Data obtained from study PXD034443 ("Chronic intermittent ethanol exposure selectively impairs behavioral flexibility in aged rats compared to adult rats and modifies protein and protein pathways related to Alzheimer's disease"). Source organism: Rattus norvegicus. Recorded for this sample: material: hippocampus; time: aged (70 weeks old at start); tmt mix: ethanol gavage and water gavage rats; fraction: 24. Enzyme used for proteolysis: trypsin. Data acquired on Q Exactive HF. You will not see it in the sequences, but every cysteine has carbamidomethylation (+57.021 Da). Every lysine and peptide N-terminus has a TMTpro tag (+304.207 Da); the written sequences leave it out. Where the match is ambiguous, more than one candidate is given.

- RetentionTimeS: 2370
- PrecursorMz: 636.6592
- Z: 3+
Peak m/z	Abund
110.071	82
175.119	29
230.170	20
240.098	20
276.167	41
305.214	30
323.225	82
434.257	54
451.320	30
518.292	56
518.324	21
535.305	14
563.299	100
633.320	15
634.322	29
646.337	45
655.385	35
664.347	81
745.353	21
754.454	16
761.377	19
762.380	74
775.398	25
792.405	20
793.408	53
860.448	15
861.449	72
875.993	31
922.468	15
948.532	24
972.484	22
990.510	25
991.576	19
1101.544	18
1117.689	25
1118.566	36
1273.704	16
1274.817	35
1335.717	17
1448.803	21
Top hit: EETQQQVQDLETR
Match confidence: 99%
Also possible: none found
Calculated mass: 1906.9557 Da | Mass error: +0.0 ppm | Explained intensity: 37% | Backbone bonds with an ion: 10 of 12 | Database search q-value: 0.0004 | Source protein: Homer protein homolog 3 (Homer3, Q9Z2X5) | Taxon: Rattus norvegicus | Precursor neutral mass: 1906.956 Da
Identified fragments: 175.119 (y_1), 276.167 (y_2), 305.214 (cleaved tag), 434.257 (b_1), 518.292 (y_4), 535.305 (a_2), 563.299 (b_2), 633.320 (y_5), 646.337 (b_3-H2O), 664.347 (b_3), 761.377 (y_6), 792.405 (b_4), 860.448 (y_7)